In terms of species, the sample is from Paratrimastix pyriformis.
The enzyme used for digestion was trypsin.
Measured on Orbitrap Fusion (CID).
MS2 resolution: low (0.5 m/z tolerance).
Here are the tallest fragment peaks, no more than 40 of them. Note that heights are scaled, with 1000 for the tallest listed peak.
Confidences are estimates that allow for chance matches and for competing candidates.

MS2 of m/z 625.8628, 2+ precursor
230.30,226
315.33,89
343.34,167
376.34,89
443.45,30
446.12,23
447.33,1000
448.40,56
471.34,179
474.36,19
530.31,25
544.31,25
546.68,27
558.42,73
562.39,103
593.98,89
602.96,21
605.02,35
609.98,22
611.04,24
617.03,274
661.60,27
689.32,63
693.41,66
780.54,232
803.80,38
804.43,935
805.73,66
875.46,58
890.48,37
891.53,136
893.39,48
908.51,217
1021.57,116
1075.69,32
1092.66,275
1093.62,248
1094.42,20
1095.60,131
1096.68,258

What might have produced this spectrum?
(+229.16)-LQSMDAK(+229.16)
Conf.: near certain, 99%
Other candidates: -

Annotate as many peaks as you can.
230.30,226 unassigned
315.33,89 a1
343.34,167 b1
376.34,89 y1
443.45,30 a2
446.12,23 unassigned
447.33,1000 y2
448.40,56 y2 iso1
471.34,179 b2
474.36,19 unassigned
530.31,25 a3
544.31,25 y3-H2O
546.68,27 unassigned
558.42,73 b3
562.39,103 y3
593.98,89 unassigned
602.96,21 unassigned
605.02,35 unassigned
609.98,22 unassigned
611.04,24 unassigned
617.03,274 p-H2O++
661.60,27 unassigned
689.32,63 b4
693.41,66 y4
780.54,232 y5
803.80,38 unassigned
804.43,935 b5
805.73,66 unassigned
875.46,58 b6
890.48,37 y6-H2O
891.53,136 y6-NH3
893.39,48 unassigned
908.51,217 y6
1021.57,116 unassigned
1075.69,32 unassigned
1092.66,275 unassigned
1093.62,248 unassigned
1094.42,20 unassigned
1095.60,131 unassigned
1096.68,258 unassigned

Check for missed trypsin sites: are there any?
None.

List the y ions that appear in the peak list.
y1, y2, y3, y4, y5 and y6.

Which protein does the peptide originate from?
Adhesin domain-containing protein (PAPYR_2021, A0ABQ8USE1), residues 445 to 451.